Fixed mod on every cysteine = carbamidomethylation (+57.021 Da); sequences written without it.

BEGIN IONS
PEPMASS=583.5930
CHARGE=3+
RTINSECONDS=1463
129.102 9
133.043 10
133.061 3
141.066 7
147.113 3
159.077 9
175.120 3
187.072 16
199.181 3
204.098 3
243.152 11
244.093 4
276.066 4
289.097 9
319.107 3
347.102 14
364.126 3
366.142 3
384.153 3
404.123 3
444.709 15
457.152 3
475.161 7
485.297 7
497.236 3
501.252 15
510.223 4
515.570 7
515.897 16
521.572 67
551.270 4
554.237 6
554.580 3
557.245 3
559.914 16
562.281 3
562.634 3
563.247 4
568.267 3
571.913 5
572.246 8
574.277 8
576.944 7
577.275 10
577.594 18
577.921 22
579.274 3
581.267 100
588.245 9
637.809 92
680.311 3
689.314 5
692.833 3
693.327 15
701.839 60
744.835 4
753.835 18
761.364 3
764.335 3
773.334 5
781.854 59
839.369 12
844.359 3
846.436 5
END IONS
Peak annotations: 175.120 y1 +R, 485.297 y4 +GRP, 243.152 y4^2, 444.709 y7^2 +CQD, 501.252 y8^2 +I, 581.267 y9^2 +C, 637.809 y10^2 +L, 701.839 y11^2 +Q, 781.854 y12^2 +C, 521.572 y12^3, 839.369 y13^2 +D, 559.914 y13^3, 187.072 b2 +AD, 347.102 b3 +C, 475.161 b4 +Q, 588.245 b5 +L, 692.833 y11-18^2, 693.327 y11-17^2, 773.334 y12-17^2, 457.152 b4-18, 159.077 a2, 319.107 a3, 577.594 precursor-18^3, 577.921 precursor-17^3, 244.093 internal-QD, 276.066 internal-DC, 289.097 internal-CQ, 404.123 internal-DCQ, 133.043 immonium C(cam)
Best hit: ADCQLCICQDGRPR [very strong, 99%]
PTMs: only the fixed ones
Calculated mass: 1747.7552 Da
Error: +1.1 ppm
Explained intensity: 77%
Precursor neutral mass: 1747.757 Da
Residues the ladder does not order: C8-D10, G11-P13

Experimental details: The sample: run type: standard. The technique used to fragment the peptides was HCD. The sample consists of synthetic peptides.